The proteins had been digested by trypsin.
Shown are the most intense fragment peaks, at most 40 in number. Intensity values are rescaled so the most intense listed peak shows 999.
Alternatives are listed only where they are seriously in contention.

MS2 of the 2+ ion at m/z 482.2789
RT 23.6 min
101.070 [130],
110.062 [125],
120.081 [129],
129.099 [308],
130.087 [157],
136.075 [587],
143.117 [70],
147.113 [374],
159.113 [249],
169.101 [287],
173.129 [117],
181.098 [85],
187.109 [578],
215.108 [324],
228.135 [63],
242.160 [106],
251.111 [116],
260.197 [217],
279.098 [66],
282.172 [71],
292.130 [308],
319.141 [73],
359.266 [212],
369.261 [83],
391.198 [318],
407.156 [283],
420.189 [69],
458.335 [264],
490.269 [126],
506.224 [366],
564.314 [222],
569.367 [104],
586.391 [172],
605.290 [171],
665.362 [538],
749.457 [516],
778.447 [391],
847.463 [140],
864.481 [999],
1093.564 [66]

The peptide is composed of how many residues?
A total of 8 residues.

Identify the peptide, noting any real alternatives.
VDYQVVLK (confidence 99%)

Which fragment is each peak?
147.113 is y1 | 260.197 is y2 | 359.266 is y3 | 458.335 is y4 | 586.391 is y5 | 749.457 is y6 | 864.481 is y7 | 506.224 is b4 | 605.290 is b5 | 130.087 is y1-NH3 | 569.367 is y5-NH3 | 847.463 is y7-NH3 | 187.109 is a2 | 228.135 is QV internal | 279.098 is DY internal | 292.130 is YQ internal | 391.198 is YQV internal | 407.156 is DYQ internal | 490.269 is YQVV internal | 101.070 is immonium Q | 136.075 is immonium Y

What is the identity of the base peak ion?
The ion y7 gives the peak at m/z 864.481; it corresponds to the last 7 residues (DYQVVLK), charge 1+.

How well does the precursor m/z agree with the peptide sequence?
The mass error is -0.5 ppm, as the calculated m/z is 482.2791.